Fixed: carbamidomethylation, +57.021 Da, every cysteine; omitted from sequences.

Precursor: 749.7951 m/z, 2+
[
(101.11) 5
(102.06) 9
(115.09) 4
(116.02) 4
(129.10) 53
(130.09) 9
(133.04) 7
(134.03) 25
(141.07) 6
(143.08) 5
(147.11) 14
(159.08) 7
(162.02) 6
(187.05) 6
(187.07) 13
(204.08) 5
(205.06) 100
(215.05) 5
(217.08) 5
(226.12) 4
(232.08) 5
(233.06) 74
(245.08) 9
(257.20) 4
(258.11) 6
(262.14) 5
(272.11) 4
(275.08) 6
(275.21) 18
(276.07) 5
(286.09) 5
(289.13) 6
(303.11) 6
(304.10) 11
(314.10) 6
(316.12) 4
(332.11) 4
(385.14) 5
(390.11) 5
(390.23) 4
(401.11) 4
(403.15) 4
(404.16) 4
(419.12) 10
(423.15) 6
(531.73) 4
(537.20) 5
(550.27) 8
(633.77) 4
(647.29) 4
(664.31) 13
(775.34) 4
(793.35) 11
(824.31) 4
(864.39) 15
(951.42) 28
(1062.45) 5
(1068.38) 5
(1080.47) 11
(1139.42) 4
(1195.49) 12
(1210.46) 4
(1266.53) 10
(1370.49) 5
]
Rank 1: KCAADESAEN(+0.98)CDK, probable
Molecular formula: C56H91N17O27S2
Backbone bonds with an ion: 8 of 12
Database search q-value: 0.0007
Protein's organism: Equus caballus
Order not shown by the fragments: D5-E6, S7-E9, N10-C11
Explained peaks:
- y1 +K, 147.11
- y2 +D, 262.14
- y4 +N(+0.98)C, 537.20
- y7 +SAE, 824.31
- y9 +DE, 1068.38
- y10 +A, 1139.42
- y11 +A, 1210.46
- y12 +C, 1370.49
- b2 +KC, 289.13
- y1-H2O, 129.10
- y1-NH3, 130.09
- y3-H2O, 404.16
- b2-NH3, 272.11
- a1, 101.11
- imm. E, 102.06
- imm. C(cam), 133.04

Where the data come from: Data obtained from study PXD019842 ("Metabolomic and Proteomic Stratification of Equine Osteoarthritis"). Biological source: Equus caballus. The sample: material: synovial fluid; extract: native (no depletion). The enzyme used for digestion was trypsin. Source instrument: Q Exactive.